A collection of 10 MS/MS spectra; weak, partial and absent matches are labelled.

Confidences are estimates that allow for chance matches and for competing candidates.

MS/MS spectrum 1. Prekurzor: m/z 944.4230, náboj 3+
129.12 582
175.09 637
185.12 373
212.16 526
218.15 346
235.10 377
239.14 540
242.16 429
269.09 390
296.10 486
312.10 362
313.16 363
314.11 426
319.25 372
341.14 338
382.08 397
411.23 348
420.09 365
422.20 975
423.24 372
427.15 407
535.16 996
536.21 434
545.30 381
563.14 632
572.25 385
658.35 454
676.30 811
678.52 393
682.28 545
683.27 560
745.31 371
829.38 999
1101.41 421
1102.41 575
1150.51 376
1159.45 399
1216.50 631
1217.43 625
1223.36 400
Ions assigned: no assignments
Interpretation: unidentified

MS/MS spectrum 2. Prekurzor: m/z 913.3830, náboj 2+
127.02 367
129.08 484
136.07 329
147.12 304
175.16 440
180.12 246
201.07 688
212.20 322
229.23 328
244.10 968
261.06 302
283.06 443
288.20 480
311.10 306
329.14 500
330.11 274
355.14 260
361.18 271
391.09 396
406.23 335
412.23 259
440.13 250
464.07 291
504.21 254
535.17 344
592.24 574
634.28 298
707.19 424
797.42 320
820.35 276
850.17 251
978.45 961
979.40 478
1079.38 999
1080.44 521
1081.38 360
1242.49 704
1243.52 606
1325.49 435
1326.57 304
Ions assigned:
129.08	b2
136.07	imm Y
147.12	y1
244.10	b3
329.14	a4
504.21	b5
592.24	y4
707.19	y5
820.35	y6
978.45	y8
979.40	y8 isotope
Interpretation: GADIM[Oxidation]YT[Phospho]GTLDCWRK [50%] or GADIM[Oxidation]Y[Phospho]TGTLDCWRK [45%]

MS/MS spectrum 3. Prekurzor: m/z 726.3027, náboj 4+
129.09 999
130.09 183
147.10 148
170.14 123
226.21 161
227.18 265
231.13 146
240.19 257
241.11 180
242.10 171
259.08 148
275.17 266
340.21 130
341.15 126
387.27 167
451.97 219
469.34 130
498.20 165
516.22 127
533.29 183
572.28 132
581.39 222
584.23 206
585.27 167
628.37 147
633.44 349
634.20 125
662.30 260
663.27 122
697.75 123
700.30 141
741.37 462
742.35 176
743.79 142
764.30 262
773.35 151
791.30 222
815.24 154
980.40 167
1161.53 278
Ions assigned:
129.09	y1-H2O
147.10	y1
231.13	a2
259.08	b2
275.17	y2
498.20	b4-H2O
516.22	b4
533.29	y4
581.39	y10-H3PO4(2+)
662.30	y5
663.27	y5 isotope
700.30	b6-H2O
791.30	y6
815.24	b7-H2O
1161.53	y10-H3PO4
Interpretation: EEKESDDKPEIEDVGS[Phospho]DEEEEEKK [60%] or EEKES[Phospho]DDKPEIEDVGSDEEEEEKK [30%]

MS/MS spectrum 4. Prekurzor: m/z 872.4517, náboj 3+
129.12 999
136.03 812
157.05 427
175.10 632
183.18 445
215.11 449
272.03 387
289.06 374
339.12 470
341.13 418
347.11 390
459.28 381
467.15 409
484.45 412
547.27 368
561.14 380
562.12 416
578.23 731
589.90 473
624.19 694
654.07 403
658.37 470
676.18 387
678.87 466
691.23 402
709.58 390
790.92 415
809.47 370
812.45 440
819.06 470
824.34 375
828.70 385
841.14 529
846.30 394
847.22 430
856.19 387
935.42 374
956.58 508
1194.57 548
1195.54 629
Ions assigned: no assignments
Interpretation: no confident match

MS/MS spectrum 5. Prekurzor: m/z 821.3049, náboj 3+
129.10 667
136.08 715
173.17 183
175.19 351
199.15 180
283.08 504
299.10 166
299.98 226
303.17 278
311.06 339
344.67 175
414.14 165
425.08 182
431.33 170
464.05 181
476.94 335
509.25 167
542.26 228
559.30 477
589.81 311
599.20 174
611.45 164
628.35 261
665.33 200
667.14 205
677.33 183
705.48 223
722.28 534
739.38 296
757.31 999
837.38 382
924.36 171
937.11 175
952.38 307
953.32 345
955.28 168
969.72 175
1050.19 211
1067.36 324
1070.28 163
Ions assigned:
136.08	imm Y
175.19	y1
199.15	b2-NH3
303.17	y2
414.14	y3-NH3
431.33	y3
476.94	y7(2+)
542.26	y4-NH3
559.30	y4
599.20	y9(2+)
628.35	b6-H3PO4
722.28	y5
757.31	b7-H3PO4
837.38	y6
924.36	b8-H3PO4
952.38	y7
1067.36	y8 or y16(2+)
Interpretation: KSLDS[Phospho]DES[Phospho]EDEDDDYQQKR [50%] or KS[Phospho]LDSDES[Phospho]EDEDDDYQQKR [45%]

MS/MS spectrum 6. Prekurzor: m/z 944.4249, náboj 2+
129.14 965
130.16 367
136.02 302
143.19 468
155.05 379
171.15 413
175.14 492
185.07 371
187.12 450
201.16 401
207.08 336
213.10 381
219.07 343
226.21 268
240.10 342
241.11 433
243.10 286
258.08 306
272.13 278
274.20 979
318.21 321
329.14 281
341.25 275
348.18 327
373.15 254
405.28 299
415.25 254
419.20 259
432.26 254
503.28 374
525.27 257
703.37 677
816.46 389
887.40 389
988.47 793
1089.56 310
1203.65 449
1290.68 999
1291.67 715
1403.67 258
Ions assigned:
143.19	a2
171.15	b2
175.14	y1
274.20	b3
405.28	b4
415.25	y3-NH3
432.26	y3
503.28	y4
703.37	y6
816.46	y7
887.40	y8
988.47	y9
1089.56	y10
1203.65	y11
Interpretation: AVCMLS[Phospho]NTTAIAEAWAR [98%]
Molecular formula: C77H127N22O27PS2 | Theoretical neutral mass: 1886.8420 Da | Bond coverage: 12 of 16 | Order not shown by the fragments: A1-V2, L5-S6, A12-E13, W15-A16

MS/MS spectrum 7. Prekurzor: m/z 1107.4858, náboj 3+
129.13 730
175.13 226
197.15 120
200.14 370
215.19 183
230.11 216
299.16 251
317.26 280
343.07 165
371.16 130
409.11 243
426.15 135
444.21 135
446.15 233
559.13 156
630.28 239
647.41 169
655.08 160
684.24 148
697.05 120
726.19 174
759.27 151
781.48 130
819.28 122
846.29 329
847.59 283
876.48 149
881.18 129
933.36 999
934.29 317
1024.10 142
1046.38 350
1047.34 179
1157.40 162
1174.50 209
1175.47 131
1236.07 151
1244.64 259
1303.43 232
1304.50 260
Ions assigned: no assignments
Interpretation: not identified

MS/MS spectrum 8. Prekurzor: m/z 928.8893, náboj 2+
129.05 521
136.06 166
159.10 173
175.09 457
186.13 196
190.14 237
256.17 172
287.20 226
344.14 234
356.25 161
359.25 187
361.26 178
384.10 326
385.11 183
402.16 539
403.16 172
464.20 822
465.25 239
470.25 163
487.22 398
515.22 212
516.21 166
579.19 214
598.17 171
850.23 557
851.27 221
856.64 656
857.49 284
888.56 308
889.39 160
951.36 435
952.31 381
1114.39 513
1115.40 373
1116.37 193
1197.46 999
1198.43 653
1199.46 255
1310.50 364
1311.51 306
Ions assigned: no assignments
Interpretation: unidentified

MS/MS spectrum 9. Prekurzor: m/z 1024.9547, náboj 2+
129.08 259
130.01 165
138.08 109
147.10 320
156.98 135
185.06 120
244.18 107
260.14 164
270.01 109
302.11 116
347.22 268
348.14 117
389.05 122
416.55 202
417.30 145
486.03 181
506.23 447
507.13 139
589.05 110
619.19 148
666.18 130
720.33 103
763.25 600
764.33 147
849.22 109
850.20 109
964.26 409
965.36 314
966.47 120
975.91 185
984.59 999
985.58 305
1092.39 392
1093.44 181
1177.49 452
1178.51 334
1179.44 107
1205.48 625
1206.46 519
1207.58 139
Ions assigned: no assignments
Interpretation: not identified

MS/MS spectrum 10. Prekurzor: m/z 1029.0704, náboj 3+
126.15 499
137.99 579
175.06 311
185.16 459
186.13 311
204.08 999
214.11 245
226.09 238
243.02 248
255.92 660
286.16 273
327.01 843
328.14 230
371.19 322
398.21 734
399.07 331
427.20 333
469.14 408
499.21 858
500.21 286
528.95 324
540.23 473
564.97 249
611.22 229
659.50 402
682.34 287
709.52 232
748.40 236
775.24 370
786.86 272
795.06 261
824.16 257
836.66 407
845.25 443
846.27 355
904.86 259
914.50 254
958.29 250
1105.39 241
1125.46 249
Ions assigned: no assignments
Interpretation: not identified

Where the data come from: Sample from Mus musculus. The study asks how inhibiting Hsp90 in the spinal cord changes mu-opioid receptor signaling and morphine pain relief in mice. For proteomics, spinal cord lysates from mice treated intrathecally with the Hsp90 inhibitor 17-AAG or with vehicle (3 mice each) were compared by label-free quantitative proteomics. Run on Orbitrap Fusion Lumos. Low-resolution MS/MS; allow 0.5 m/z on fragment masses.